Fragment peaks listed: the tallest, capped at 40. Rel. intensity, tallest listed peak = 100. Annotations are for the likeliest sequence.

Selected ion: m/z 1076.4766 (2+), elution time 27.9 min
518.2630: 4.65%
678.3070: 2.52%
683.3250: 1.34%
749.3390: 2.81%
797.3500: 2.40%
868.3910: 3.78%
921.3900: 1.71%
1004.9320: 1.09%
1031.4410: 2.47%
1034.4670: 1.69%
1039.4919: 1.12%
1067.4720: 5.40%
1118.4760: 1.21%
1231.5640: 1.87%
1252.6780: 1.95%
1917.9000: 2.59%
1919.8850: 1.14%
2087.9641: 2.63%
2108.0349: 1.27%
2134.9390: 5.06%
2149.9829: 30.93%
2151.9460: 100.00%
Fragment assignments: 518.2630 -> b5+ | 678.3070 -> b6+ | 749.3390 -> b7+ | 797.3500 -> y6+ | 868.3910 -> y7+ | 921.3900 -> b9+ | 1031.4410 -> y8+ | 1034.4670 -> b10+ | 1067.4720 -> prec-H2O++ | 1118.4760 -> y9+ | 1231.5640 -> y10+ | 1917.9000 -> y17+ | 2151.9460 -> prec+
Match: M[+15.9949]SAIVC[+57.0215]AGDLSYADSEQYR
Confidence: secure
Calculated mass: 2150.9249 Da | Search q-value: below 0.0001 | Observed mass: 2150.939 Da | Stretches of unproven order: M1-S2, A3-V5, G8-D9, D14-R19

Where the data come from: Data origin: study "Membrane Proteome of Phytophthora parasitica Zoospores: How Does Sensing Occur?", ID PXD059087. The sample was taken from Phytophthora nicotianae. Sample details: material: zoospore flagella membrane fraction; time: zoospore stage; medium: V8 liquid medium, then 2% water agar for 7 days, zoospores released in water; extract: membrane-enriched (Mem-PER), SDS-PAGE gel band in-gel tryptic digest. Protease used: trypsin. MS used: timsTOF Pro.